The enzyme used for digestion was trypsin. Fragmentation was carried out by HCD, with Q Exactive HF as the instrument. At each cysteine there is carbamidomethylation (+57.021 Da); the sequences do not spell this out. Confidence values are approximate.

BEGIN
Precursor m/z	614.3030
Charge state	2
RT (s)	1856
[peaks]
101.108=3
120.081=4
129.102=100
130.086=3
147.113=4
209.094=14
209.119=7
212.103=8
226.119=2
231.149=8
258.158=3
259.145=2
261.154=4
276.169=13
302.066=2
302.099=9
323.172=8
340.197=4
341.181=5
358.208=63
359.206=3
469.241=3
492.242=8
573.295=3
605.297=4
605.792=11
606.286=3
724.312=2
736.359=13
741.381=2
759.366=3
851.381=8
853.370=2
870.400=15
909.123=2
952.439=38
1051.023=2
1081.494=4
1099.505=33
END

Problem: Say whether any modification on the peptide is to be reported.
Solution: No, nothing to report.

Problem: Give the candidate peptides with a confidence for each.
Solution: KFTDYSQPNK
Posterior probability: 99%

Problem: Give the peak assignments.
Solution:
a_1	101.108
immonium F	120.081
y_1-H2O	129.102
y_1-NH3	130.086
y_1	147.113
int(PN)	212.103
int(QP)	226.119
b_2-H2O	258.158
b_2-NH3	259.145
y_2	261.154
b_2	276.169
y_3-H2O	340.197
y_3-NH3	341.181
y_3	358.208
b_3-H2O	359.206
y_4-NH3	469.241
b_4	492.242
y_5	573.295
p-H2O++	605.297
p-NH3++	605.792
y_6	736.359
y_7	851.381
b_7-NH3	853.370
b_7	870.400
y_8	952.439
b_9	1081.494
y_9	1099.505

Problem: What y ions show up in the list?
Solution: y1, y2, y3, y5, y6, y7, y8 and y9.

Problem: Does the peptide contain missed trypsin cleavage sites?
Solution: 1, on the C-terminal side of K1.

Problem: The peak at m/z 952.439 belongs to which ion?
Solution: The ion y_8 accounts for m/z 952.439: the last 8 residues (TDYSQPNK), charge 1+.